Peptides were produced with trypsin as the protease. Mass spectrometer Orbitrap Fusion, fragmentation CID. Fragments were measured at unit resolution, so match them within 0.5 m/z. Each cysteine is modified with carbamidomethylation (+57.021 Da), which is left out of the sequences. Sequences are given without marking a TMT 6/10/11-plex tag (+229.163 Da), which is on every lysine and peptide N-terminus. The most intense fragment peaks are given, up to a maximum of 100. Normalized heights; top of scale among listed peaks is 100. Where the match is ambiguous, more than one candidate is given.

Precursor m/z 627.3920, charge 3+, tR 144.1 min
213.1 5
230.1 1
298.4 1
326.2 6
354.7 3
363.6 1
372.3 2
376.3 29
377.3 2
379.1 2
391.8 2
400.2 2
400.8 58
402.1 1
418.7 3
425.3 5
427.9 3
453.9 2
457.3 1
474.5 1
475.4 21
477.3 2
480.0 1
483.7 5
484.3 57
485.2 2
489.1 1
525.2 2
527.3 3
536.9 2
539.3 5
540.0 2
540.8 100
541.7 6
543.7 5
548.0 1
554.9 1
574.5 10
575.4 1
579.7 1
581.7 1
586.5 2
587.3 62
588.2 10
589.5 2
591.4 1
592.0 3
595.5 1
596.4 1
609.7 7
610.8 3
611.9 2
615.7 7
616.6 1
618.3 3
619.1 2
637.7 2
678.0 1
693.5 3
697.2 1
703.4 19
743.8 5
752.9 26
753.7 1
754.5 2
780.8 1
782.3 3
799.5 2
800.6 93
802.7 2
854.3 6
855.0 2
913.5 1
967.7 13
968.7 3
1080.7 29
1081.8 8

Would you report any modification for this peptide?
No, there is none to report.

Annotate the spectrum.
y1 (376.3) | y2 (475.4) | y4 (703.4) | y5 (800.6) | y5(2+) (400.8) | b6 (854.3) | b6(2+) (427.9) | b7 (967.7) | b8 (1080.7) | b8(2+) (540.8) | b12(2+) (752.9) | a3 or b7(2+) (484.3) | y1+i (377.3) | b7+i (968.7) | b8+i (1081.8)

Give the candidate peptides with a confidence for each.
QGPLTQLIPDLVK
Posterior probability: 99%
Other candidates: -

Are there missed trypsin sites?
The peptide contains none.

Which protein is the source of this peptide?
E3 ubiquitin-protein ligase (PAPYR_3188, A0ABQ8UN07), residues 1087 to 1099.

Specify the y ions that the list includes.
y1, y2, y4 and y5.

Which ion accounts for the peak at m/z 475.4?
That's y2 at m/z 475.4, in other words the last 2 residues (VK), charge 1+.